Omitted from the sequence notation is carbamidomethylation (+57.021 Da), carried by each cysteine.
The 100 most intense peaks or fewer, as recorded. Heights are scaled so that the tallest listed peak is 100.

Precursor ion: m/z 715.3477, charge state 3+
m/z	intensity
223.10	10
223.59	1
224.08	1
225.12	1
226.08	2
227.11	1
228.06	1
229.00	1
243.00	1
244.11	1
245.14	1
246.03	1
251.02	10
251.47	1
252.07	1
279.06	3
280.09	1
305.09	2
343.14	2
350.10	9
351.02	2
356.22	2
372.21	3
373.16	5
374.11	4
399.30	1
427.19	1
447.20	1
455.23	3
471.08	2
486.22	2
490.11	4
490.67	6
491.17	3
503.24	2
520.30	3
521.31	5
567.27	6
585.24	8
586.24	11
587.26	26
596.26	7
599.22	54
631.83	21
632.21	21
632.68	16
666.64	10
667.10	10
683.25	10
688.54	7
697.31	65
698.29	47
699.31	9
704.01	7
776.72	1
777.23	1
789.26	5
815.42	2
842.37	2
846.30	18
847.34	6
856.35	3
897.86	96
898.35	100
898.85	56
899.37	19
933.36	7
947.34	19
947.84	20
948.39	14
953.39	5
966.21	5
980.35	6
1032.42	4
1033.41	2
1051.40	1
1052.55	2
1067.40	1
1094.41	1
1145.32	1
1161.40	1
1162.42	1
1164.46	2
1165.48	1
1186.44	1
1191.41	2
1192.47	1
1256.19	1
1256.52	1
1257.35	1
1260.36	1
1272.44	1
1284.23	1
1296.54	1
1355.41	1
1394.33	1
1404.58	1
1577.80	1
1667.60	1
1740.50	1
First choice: SYVPQQHLPNPEDDITYK
Confidence in the match: favoured, 70%
Lower-ranked matches: something unlisted, outside chance, 30%
Neutral mass: 2143.021 Da
Annotated peaks:
a2	223.10
b2	251.02
b3	350.10
b3 M+1	351.02
y8 2+	490.67
y10-H2O 2+	587.26
y10 2+	596.26
y15 3+	599.22
y16 3+	632.21
y15 2+	898.35
y16 2+	947.84
b8	953.39
y8	980.35
b9-H2O	1032.42
b9-H2O M+1	1033.41

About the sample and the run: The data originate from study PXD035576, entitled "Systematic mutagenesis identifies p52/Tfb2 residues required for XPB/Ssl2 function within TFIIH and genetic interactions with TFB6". Organism: Saccharomyces cerevisiae. Protein digestion was performed with trypsin. Instrument: Orbitrap Eclipse. Fragment masses are of low resolution, good to about 0.5 m/z.